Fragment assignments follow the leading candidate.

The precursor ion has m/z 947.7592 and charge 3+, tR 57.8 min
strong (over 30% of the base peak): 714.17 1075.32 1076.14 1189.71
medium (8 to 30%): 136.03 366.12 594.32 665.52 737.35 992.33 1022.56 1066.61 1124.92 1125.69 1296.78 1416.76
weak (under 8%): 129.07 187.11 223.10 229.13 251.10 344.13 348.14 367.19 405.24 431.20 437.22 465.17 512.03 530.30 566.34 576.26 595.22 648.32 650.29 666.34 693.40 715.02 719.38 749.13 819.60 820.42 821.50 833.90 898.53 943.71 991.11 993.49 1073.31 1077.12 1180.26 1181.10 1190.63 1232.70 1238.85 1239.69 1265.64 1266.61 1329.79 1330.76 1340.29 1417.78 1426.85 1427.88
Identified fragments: 1075.32 (y22++) | 1124.92 (y23++ or b23-H2O++) | 136.03 (imm. Y) | 366.12 (b3) | 594.32 (b5) | 992.33 (y10) | 348.14 (b3-H2O) | 993.49 (y10 isotope) | 465.17 (b4) | 820.42 (y8) | 991.11 (y20++) | 1238.85 (y25++) | 576.26 (b5-H2O) | 223.10 (a2) | 1266.61 (y13 isotope) | 1265.64 (y13) | 595.22 (b5 isotope) | 693.40 (b6) | 251.10 (b2) | 821.50 (y8 isotope)
Leading candidate: YSDVEVPASVTGHSFASDGDSGTCSPLR
Assignment confidence: 0.90
Elemental formula: C119H181N33O46S
Precursor mass error: -0.1 ppm
Share of listed intensity explained: 39%
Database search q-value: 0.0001
Precursor neutral mass: 2840.256 Da
Residues whose order the peaks leave open: Y1-S2, P7-A8, S9-F15, A16-D18, G19-D20, S21-R28

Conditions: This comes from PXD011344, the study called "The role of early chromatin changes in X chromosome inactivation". The sample derives from Mus musculus. Sample details: strain: TX1072 female embryonic stem cell line or derived clone; material: embryonic stem cell nuclear extract; extract: anti-FLAG immunoprecipitation, on-bead digest. Cleaved with trypsin. The instrument in this experiment was Orbitrap Fusion; ions were fragmented by HCD. Fragment masses are of low resolution, good to about 0.5 m/z.